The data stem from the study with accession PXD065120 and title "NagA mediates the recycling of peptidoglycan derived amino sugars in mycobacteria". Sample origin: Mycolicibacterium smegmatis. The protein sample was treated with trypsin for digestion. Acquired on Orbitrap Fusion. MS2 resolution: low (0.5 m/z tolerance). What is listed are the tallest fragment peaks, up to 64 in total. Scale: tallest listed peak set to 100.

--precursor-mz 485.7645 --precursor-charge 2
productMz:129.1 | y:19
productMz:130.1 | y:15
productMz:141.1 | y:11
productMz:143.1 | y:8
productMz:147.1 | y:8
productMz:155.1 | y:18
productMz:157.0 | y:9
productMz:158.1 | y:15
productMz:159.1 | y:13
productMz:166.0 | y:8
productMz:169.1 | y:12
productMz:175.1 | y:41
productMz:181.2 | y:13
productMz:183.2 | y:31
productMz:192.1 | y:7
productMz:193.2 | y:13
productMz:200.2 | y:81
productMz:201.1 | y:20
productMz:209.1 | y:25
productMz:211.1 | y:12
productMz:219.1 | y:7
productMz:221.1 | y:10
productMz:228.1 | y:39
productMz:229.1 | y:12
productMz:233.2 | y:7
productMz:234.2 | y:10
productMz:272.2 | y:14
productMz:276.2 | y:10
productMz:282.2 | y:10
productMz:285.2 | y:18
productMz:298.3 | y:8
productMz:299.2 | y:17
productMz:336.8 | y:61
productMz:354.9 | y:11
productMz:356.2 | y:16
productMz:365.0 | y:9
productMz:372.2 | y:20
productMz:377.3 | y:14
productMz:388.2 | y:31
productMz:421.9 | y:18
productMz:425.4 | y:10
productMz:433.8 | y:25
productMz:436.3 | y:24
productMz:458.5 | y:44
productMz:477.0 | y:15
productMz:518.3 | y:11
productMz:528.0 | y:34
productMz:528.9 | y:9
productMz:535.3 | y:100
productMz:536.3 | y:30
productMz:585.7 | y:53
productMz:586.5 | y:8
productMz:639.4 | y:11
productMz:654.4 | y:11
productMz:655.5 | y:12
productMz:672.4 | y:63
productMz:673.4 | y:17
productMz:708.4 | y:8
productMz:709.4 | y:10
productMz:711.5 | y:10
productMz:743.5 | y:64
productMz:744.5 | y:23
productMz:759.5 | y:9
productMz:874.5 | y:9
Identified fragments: y1 (175.1), y3 (388.2), y4 (535.3), y5 (672.4), y5 2+ (336.8), y6 (743.5), y6 2+ (372.2), b2 (228.1), b3 (299.2), b4 (436.3), y1-NH3 (158.1), y4-NH3 (518.3), b2-NH3 (211.1), b3-NH3 (282.2), a2 (200.2), a6 or y5-H2O (654.4), prec-H2O 2+ (477.0), y4 isotope (536.3), y5 isotope (673.4), y6 isotope (744.5)
Leading candidate: NLAHFVNR
P(correct): 0.99
PTMs: none; Theoretical neutral mass: 969.5144 Da; Error: -0.0 ppm; Cleavages seen: 5 of 7; Organism: Mycolicibacterium smegmatis; Precursor neutral mass: 969.514 Da